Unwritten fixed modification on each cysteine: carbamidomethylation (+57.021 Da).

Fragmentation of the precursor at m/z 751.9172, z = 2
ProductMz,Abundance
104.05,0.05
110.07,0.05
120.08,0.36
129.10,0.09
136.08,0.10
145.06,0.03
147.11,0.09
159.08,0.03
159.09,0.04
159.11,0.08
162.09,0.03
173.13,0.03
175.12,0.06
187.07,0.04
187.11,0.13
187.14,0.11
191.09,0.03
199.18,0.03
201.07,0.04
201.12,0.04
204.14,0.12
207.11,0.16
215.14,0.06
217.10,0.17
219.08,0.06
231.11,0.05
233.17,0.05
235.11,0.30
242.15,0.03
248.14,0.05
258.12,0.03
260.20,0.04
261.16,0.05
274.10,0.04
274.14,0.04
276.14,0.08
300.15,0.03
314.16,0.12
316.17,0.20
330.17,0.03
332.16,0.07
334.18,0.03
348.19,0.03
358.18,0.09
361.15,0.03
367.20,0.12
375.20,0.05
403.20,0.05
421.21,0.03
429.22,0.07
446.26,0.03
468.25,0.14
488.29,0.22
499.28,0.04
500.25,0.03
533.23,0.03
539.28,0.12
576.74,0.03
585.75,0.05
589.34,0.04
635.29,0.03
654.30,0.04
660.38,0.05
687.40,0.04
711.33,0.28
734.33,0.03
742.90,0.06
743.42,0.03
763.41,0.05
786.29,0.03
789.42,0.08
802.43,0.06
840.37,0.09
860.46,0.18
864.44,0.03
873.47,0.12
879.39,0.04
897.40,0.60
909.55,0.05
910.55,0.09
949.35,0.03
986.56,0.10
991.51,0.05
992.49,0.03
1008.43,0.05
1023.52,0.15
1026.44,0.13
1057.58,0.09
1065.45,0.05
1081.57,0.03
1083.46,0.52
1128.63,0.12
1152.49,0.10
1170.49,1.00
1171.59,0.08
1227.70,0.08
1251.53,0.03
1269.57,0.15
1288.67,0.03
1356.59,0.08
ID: QFVAALADLQEAVK (99%)
Mods: none; Chemical formula: C68H111N17O21; Precursor mass error: +3.9 ppm
Marked peaks: 120.08 Imm-F; 129.10 y1-18; 147.11 y1; 248.14 a2; 258.12 b2-18; 276.14 b2; 358.18 b3-17; 375.20 b3; 429.22 b4-17; 446.26 y4; 500.25 b5-17; 687.40 y6; 742.90 parent-18^2+; 802.43 y7; 873.47 y8; 986.56 y9; 1128.63 y11; 1227.70 y12
Probable second peptide in the scan: FSVSGEGEGDATYGK, charge 2, m/z 752.34; its peaks: 204.14 y2; 235.11 b2; 334.18 b3; 367.20 y3; 421.21 b4; 468.25 y4; 539.28 y5; 711.33 y7; 840.37 y8; 897.40 y9; 1026.44 y10; 1083.46 y11; 1170.49 y12; 1269.57 y13; 1356.59 y14

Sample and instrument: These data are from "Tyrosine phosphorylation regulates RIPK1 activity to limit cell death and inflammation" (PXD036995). Organism of origin: Homo sapiens. The study asks how tyrosine phosphorylation of RIPK1 regulates TNF-induced cell death and inflammation. For the proteomics part, Flag-tagged human RIPK1 was overexpressed in HEK293T cells and immunoprecipitated to identify associated proteins, including candidate kinases, by LC-MS/MS of excised gel bands. Conditions of this sample: strain: HEK293T; material: cells; genotype: overexpression of Flag-tagged human RIPK1; treatment: anti-Flag pull-down of Flag-RIPK1; extract: anti-Flag immunoprecipitate, in-gel tryptic digest. Protein cleavage by trypsin. Data were collected with HCD fragmentation on Orbitrap Fusion.